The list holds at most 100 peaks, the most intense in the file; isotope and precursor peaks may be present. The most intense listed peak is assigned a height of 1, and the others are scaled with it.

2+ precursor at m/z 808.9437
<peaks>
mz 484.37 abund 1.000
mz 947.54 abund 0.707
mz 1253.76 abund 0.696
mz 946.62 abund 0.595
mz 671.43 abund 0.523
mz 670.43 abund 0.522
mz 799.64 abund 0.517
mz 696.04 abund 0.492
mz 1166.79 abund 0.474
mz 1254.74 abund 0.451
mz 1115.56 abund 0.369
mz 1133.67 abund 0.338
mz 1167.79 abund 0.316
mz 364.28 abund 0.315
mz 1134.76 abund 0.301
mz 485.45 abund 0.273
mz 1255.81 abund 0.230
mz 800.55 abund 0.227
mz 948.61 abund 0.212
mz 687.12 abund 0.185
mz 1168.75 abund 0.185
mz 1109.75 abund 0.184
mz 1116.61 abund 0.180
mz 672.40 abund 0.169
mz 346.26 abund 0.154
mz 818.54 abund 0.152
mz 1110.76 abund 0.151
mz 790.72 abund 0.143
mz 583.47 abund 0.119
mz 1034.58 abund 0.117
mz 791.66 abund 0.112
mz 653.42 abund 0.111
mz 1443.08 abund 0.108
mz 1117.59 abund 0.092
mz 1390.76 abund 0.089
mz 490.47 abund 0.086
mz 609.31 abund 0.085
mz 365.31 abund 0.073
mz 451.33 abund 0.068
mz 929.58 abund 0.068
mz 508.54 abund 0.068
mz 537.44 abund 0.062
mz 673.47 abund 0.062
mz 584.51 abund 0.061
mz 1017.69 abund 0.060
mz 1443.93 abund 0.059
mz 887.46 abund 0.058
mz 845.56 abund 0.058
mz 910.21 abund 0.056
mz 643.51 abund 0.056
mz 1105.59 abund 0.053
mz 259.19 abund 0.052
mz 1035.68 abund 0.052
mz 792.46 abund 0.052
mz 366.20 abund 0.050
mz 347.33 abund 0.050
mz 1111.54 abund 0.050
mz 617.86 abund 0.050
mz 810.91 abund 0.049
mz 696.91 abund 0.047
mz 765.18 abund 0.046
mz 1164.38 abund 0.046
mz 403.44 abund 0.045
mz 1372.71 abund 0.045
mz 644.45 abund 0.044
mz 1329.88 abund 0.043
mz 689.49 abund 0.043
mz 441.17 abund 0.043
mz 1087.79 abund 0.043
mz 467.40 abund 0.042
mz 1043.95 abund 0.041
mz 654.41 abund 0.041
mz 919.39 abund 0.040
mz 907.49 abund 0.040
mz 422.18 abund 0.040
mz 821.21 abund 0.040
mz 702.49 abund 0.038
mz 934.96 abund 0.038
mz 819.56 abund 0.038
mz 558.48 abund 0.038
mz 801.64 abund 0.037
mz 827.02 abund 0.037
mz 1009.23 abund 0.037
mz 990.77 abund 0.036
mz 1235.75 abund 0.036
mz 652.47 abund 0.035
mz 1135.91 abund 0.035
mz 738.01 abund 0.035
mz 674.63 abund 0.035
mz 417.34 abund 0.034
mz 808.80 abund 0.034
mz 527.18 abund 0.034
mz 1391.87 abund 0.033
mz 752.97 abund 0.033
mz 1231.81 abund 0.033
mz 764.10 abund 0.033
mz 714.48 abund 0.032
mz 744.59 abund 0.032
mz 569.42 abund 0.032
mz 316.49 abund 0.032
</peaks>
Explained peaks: 484.37 y4 | 583.47 y5 | 670.43 y6 | 799.64 y7 | 946.62 y8 | 1109.75 y9 | 1166.79 y10 | 1253.76 y11 | 1390.76 y12 | 696.04 y12^2+ | 364.28 b3 | 451.33 b4 | 671.43 b6 | 818.54 b7 | 947.54 b8 | 1034.58 b9 | 1133.67 b10 | 1329.88 b12 | 467.40 y4-NH3 | 652.47 y6-H2O | 1235.75 y11-H2O | 1372.71 y12-H2O | 687.12 y12-H2O^2+ | 346.26 b3-H2O | 490.47 b5-H2O | 653.42 b6-H2O | 1115.56 b10-H2O | 643.51 a6 | 365.31 b3 M+1 | 485.45 y4 M+1 | 584.51 y5 M+1 | 672.40 b6 M+1 | 800.55 y7 M+1 | 819.56 b7 M+1 | 948.61 b8 M+1 | 1035.68 b9 M+1 | 1110.76 y9 M+1 | 1116.61 b10-H2O M+1 | 1134.76 b10 M+1 | 1167.79 y10 M+1 | 1254.74 y11 M+1 | 1391.87 y12 M+1
Possible identities:
1. LLHSGYFESVPVLR	99%
PTMs: none
Chemical formula: C76H117N19O20
Calculated mass: 1615.8722 Da
Error: +0.4 ppm
Bonds covered: 10 of 13
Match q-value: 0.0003
Protein match: Caprin family member 2 (Caprin2, A0ABK0M449)
Observed mass: 1615.873 Da
Order not fixed by the main ion series: P11-V12, L13-R14

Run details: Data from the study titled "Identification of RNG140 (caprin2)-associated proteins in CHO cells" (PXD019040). Sampled organism(s): Rattus norvegicus. Anti-GFP agarose immunoprecipitation from cell lysates, PBS washes, SDS-PAGE with Coomassie staining, excision of gel slices, in-gel trypsin digestion, LC-MS/MS on an LTQ Orbitrap Elite. Conditions of this sample: strain: CHO; material: cells; genotype: stable expression of RNG140-GFP; treatment: anti-GFP immunoprecipitation; extract: immunoprecipitate, in-gel trypsin digest. Digested with trypsin. These spectra were measured on LTQ Orbitrap Elite. Expect fragment mass errors of up to 0.5 m/z.